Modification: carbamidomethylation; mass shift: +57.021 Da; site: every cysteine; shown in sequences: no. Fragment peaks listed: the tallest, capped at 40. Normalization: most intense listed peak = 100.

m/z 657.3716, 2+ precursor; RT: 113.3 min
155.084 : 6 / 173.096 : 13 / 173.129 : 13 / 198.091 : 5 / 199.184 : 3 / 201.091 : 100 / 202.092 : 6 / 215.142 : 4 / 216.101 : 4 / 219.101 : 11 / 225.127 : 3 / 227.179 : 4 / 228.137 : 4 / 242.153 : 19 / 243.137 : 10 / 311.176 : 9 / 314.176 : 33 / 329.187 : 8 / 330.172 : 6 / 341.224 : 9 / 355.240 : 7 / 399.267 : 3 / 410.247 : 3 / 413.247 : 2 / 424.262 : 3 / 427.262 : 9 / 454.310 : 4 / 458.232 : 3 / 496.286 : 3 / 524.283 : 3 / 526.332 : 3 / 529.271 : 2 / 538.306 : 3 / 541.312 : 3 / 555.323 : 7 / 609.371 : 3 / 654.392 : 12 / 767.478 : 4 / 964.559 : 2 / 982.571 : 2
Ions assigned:
mz,ion
219.101,y2 +EA
201.091,b2 +AE
314.176,b3 +L
427.262,b4 +L
555.323,b5 +Q
654.392,b6 +V
767.478,b7 +L
982.571,b9 +QS
529.271,y5-H2O
964.559,b9-H2O
173.096,a2
399.267,a4
198.091,int(QS-H2O)
199.184,int(LL-CO)
215.142,int(EL-CO)
216.101,int(QS)
225.127,int(EL-H2O)
227.179,int(LL)
228.137,int(QV)
242.153,int(LQ)
243.137,int(EL)
311.176,int(LQS-H2O)
329.187,int(LQS)
330.172,int(SLE)
341.224,int(LQV)
355.240,int(LLQ)
454.310,int(LLQV)
458.232,int(QSLE)
202.092,b2 13C
Best candidate: AELLQVLQSLEA (confidence 0.99)
Chemical formula: C58H100N14O20 | Precursor mass error: +3.7 ppm | Intensity explained: 88% | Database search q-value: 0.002 | Species: Homo sapiens | Specificity: one end was not made by the enzyme

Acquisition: In terms of species, the sample is from Homo sapiens. Sample conditions: material: decellularized lung tissue. Protease: trypsin. Spectra were recorded on Orbitrap Fusion Lumos using HCD fragmentation.